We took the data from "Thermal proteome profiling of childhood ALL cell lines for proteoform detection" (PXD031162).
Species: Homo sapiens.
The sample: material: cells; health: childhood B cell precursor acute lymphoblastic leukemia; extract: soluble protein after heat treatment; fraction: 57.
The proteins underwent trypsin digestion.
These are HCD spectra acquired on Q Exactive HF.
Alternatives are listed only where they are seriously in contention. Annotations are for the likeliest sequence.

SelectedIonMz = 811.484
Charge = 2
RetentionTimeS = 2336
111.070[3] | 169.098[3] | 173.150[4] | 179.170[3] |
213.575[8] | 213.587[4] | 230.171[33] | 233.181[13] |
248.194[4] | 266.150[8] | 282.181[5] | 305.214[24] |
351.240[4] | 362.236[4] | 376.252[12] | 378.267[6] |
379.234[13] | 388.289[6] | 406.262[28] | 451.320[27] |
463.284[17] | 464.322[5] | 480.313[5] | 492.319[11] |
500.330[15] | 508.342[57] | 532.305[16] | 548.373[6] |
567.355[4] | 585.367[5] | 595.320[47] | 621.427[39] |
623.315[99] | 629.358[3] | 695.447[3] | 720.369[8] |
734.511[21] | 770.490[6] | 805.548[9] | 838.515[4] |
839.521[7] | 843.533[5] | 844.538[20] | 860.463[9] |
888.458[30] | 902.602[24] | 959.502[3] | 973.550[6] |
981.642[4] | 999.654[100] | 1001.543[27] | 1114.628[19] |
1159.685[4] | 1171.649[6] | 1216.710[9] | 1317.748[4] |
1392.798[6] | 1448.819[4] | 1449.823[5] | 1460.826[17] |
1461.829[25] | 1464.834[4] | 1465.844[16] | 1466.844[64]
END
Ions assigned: 451.320 = y1 | 508.342 = y2 | 621.427 = y3 | 734.511 = y4 | 805.548 = y5 | 902.602 = y6 | 999.654 = y7 | 500.330 = y7++ | 1159.685 = y8 | 1216.710 = y9 | 406.262 = b1 | 463.284 = b2 | 623.315 = b3 | 720.369 = b4 | 888.458 = b6 | 1001.543 = b7 | 1114.628 = b8 | 1171.649 = b9 | 378.267 = a1 | 595.320 = a3 | 860.463 = a6 | 973.550 = a7 | 169.098 = int. PA | 266.150 = int. PPA | 282.181 = int. PAL | 379.234 = int. PPAL | 492.319 = int. PPALL | 305.214 = cleaved tag
Ranked matches: {"(tmtpro)-TGC(cam)PPALLGK(tmtpro)": "99%"}
Calculated mass: 1620.9518 Da | Intensity explained: 66% | Backbone bonds with an ion: 9 of 9 | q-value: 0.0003 | Organism: Homo sapiens | Measured neutral mass: 1620.953 Da | Order taken from the database: none